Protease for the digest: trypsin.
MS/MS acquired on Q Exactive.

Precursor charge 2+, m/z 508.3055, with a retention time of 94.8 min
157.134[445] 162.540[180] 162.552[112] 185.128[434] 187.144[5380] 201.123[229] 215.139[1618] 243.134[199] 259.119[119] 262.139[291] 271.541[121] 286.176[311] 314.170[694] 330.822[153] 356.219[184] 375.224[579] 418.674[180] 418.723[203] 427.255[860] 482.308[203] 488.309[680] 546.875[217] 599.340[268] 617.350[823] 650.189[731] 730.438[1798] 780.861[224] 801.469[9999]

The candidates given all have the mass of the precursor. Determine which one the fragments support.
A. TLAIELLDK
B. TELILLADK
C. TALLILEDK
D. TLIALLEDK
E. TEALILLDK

Selected: A, TLAIELLDK.

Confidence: 99%
Fragment ions: internal LA-28 = 157.13; internal LA = 185.13; a2 = 187.14; b2 = 215.14; internal IE = 243.13; y2 = 262.14; b3 = 286.18; internal AIE = 314.17; internal IEL = 356.22; y3 = 375.22; internal LAIE = 427.26; y4 = 488.31; y5-18 = 599.34; y5 = 617.35; y6 = 730.44; y7 = 801.47